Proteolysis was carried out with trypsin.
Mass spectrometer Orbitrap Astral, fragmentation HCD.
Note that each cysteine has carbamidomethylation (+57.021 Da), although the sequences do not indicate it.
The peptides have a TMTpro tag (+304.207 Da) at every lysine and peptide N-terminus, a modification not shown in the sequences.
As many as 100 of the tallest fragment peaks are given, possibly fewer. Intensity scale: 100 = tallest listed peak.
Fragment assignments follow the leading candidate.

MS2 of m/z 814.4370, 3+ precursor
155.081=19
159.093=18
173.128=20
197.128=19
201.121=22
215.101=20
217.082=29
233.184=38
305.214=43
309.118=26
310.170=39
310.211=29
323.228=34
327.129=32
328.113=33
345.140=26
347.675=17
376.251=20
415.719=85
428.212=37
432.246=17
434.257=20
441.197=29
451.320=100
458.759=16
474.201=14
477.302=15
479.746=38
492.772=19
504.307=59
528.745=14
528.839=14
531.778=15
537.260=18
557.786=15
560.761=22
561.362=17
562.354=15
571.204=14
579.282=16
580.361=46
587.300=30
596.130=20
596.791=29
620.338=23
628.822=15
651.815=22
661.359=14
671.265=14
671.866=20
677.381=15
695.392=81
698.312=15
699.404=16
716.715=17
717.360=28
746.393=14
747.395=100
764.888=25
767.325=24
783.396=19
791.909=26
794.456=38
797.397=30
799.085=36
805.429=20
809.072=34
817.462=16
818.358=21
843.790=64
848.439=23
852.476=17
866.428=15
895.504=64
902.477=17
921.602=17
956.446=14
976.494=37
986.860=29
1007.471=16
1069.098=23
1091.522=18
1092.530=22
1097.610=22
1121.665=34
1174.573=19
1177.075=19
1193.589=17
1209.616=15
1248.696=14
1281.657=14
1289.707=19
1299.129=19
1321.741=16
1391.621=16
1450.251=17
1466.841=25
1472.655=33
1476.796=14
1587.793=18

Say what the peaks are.
y1 = 451.320; y2 = 580.361; y3 = 695.392; y4 = 794.456; y5 = 895.504; y7 = 1121.665; b1 = 376.251; b2 = 504.307; b4 = 747.395; b5 = 848.439; b6 = 976.494; b7 = 1091.522; y2-18 = 562.354; y3-18 = 677.381; b8-18 = 1174.573; int(DQT-18) = 327.129; int(DQT) = 345.140; cleaved tag = 305.214; b7 isotope = 1092.530

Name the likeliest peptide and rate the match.
AQDQTQDTQLITVDEK (99%)

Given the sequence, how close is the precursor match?
We calculate m/z 814.4387, so the error is -2.1 ppm.